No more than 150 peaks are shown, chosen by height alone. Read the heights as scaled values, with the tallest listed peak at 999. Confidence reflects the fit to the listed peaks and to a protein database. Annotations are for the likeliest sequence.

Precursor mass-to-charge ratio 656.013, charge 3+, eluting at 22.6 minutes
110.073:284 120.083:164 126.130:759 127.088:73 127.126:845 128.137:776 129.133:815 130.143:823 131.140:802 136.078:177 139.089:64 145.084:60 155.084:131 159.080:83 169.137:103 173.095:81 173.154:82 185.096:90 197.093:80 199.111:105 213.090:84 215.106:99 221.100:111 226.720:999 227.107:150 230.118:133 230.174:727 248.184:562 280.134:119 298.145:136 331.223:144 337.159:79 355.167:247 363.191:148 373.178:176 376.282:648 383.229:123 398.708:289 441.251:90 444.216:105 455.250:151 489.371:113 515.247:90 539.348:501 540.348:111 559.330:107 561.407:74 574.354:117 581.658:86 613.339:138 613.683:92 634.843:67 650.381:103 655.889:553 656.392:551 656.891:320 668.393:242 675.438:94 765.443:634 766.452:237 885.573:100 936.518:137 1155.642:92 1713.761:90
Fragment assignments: y1 +K(tmt) 376.282, y2 +Y 539.348, y3 +E 668.393, y4 +P 765.443, y4++ 383.229, y6 +GN 936.518, b2 +(ac)-AT 215.106, b4 +TG 373.178, b5 +A 444.216, b6 +A 515.247, y3-H2O 650.381, b2-H2O 197.093, b3-H2O 298.145, b4-H2O 355.167, TGA internal 230.118, immonium Y 136.078, tag ion 230.174, reporter 126.130, reporter 127.126, reporter 128.137, reporter 129.133, reporter 130.143, reporter 131.140, y2 13C 540.348, y4 13C 766.452
What it could be:
* (ac)-ATTGAAATTEIGNPEYK(tmt) - 99%
Chemical formula: C82[13C]4H137N20[15N]O31
Calculated monoisotopic mass: 1964.9894 Da
Share of listed intensity explained: 58%
Cleavages seen: 9 of 16

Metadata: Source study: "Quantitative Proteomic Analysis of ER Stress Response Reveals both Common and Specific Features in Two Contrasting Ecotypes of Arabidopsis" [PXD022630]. The biological source of the sample is Arabidopsis thaliana. Sample conditions: material: whole seedlings. Proteolysis was carried out with trypsin. The instrument in this experiment was Q Exactive; ions were fragmented by HCD.